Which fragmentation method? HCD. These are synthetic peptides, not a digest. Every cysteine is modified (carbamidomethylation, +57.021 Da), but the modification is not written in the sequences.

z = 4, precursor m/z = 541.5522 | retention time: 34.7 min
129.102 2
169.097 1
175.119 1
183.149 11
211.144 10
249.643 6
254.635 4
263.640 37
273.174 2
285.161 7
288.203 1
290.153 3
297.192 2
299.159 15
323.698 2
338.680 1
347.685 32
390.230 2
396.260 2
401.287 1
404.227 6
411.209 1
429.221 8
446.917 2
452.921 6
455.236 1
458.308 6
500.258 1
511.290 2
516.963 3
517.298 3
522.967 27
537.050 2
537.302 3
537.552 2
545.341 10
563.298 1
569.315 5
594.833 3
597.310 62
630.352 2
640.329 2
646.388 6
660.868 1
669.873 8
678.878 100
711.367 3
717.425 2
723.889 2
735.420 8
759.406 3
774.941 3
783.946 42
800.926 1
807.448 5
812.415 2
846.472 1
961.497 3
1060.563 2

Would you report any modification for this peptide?
No, there is none to report.

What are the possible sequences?
ARGGSPAPLPAKVDEATSGLIR
Estimated confidence: confident, 99%

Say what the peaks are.
169.097 internal-PA, 175.119 y1, 183.149 internal-PL-CO, 211.144 internal-PL, 254.635 b6-H2O++, 263.640 b6++, 273.174 y5++, 288.203 y2, 290.153 b7-H2O++, 297.192 internal-PAK, 299.159 b7++, 323.698 y6++, 338.680 b8-H2O++, 347.685 b8++, 396.260 internal-PAKV, 401.287 y3, 404.227 b9++, 411.209 b5-H2O, 429.221 b5, 452.921 y13+++, 458.308 y4, 511.290 internal-PAKVD, 522.967 y15+++, 537.050 precursor-H2O++++, 537.302 precursor-H2O++++ isotope, 537.552 precursor-H2O++++ 2nd isotope, 545.341 y5, 569.315 a7, 594.833 y11++, 597.310 b7, 630.352 y12++, 640.329 internal-PAKVDE, 646.388 y6, 669.873 y13-H2O++, 678.878 y13++, 717.425 y7, 723.889 b15++, 735.420 y14++, 759.406 b16++, 774.941 y15-H2O++, 783.946 y15++, 800.926 b17-H2O++, 807.448 b9, 846.472 y8, 961.497 y9, 1060.563 y10

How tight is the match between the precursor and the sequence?
The calculated value is m/z 541.5525, and the resulting error is -0.5 ppm.